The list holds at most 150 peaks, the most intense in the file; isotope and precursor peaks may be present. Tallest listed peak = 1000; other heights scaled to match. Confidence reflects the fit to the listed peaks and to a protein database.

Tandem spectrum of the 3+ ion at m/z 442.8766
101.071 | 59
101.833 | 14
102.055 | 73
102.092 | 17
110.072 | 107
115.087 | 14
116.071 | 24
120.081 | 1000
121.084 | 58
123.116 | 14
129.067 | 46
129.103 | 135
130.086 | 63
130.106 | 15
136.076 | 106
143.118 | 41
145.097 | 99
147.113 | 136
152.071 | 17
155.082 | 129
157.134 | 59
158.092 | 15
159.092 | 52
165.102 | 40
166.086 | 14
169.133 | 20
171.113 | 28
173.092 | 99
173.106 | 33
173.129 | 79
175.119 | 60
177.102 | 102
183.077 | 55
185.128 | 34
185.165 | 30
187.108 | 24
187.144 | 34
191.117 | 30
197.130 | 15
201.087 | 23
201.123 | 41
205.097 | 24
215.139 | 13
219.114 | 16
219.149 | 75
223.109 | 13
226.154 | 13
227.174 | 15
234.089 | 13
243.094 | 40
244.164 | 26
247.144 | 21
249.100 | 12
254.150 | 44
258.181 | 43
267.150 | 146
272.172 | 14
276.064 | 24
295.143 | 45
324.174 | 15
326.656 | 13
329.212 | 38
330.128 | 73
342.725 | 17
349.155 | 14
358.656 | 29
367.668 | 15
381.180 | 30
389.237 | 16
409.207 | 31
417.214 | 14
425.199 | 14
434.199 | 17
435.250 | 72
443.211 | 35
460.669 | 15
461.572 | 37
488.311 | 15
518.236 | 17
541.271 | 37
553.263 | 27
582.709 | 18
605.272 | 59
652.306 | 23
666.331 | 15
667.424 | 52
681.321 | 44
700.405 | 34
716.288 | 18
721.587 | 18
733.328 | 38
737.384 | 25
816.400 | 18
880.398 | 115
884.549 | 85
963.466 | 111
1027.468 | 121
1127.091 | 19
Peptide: EAVFFQSHSM(+15.99)K
Chance of being right: 99%
Close rivals: none close
PTMs: oxidation on M10 | Chemical formula: C59H87N15O18S | Matched intensity: 47% | Cleavages seen: 8 of 10 | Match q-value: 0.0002 | Organism: Danio rerio
Peak labels: 101.071 immonium Q, 102.055 a1, 110.072 immonium H, 120.081 immonium F, 121.084 immonium F 13C, 129.103 y1-H2O, 130.086 y1-NH3, 130.106 y1-H2O 13C, 147.113 y1, 173.092 a2, 183.077 b2-H2O, 201.087 b2, 358.656 y6-NH3++, 381.180 y3, 518.236 y4, 541.271 y5-CH4SO, 605.272 y5, 733.328 y6, 816.400 y7-CH4SO, 880.398 y7, 963.466 y8-CH4SO, 1027.468 y8

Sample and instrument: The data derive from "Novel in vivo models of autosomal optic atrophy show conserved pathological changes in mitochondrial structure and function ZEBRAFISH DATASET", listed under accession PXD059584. The sample is from Danio rerio. Experimental condition: material: larval heads. enzyme=trypsin. Acquisition instrument: Q Exactive. Fragment peaks have been charge-reduced to 1+ wherever their charge could be determined.